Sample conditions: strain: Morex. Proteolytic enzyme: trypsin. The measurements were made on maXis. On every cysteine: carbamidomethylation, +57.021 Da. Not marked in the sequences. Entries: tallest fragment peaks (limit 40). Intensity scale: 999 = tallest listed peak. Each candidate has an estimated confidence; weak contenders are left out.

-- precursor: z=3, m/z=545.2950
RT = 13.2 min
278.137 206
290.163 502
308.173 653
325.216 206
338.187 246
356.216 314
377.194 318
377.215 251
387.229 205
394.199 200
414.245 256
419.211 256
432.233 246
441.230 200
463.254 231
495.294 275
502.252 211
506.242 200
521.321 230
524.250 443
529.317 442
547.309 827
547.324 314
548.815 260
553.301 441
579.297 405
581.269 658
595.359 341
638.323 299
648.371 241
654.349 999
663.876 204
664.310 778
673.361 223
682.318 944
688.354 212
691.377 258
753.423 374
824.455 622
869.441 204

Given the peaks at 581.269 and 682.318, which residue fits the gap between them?
The spacing of 101.049 matches threonine (T), whose residue mass is 101.048.

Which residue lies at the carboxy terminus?
Alanine (A).

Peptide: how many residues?
16 residues long.

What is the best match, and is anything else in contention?
HAVSEGTKAVTKFTSA, probability 99%

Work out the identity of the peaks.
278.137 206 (y3)
290.163 502 (b3-H2O)
308.173 653 (b3)
325.216 206 (unassigned)
338.187 246 (unassigned)
356.216 314 (unassigned)
377.194 318 (b4-H2O)
377.215 251 (y7++)
387.229 205 (unassigned)
394.199 200 (unassigned)
414.245 256 (unassigned)
419.211 256 (unassigned)
432.233 246 (unassigned)
441.230 200 (b9++)
463.254 231 (unassigned)
495.294 275 (unassigned)
502.252 211 (unassigned)
506.242 200 (b5-H2O)
521.321 230 (unassigned)
524.250 443 (b5)
529.317 442 (unassigned)
547.309 827 (unassigned)
547.324 314 (unassigned)
548.815 260 (unassigned)
553.301 441 (y5)
579.297 405 (unassigned)
581.269 658 (b6)
595.359 341 (unassigned)
638.323 299 (unassigned)
648.371 241 (unassigned)
654.349 999 (y6)
663.876 204 (unassigned)
664.310 778 (b7-H2O)
673.361 223 (unassigned)
682.318 944 (b7)
688.354 212 (unassigned)
691.377 258 (unassigned)
753.423 374 (y7)
824.455 622 (y8)
869.441 204 (unassigned)

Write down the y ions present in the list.
y3, y5, y6, y7 and y8.

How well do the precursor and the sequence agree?
The mass error is +9.8 ppm, as the calculated m/z is 545.2897.

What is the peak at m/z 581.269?
The ion at m/z 581.269 is b6, corresponding to the first 6 residues (HAVSEG), charge 1+.

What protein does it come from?
Histone H2B (F2EBB5), residues 136 to 151 (shared; other genes: 9).